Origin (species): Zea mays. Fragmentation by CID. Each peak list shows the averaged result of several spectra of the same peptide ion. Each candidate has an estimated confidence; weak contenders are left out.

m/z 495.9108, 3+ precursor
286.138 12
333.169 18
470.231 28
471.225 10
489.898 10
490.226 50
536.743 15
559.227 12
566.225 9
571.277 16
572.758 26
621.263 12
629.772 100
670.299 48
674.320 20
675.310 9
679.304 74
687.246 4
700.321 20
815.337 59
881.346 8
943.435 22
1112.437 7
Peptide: KVDAEKDETHADK
Confidence in the match: 0.99
PTMs: none; Calculated mass: 1484.7107 Da; Share of listed intensity explained: 82%; Backbone bonds with an ion: 10 of 12; Order not shown by the fragments: D3-A4, A11-D12
Fragment ions:
286.138: y5 2+
333.169: y3
470.231: y4
489.898: prec-H2O 3+
490.226: prec-NH3 3+
536.743: y9 2+
571.277: y5
621.263: y11-NH3 2+
629.772: y11 2+
670.299: b12 2+
679.304: y12 2+
700.321: y6
815.337: y7
943.435: y8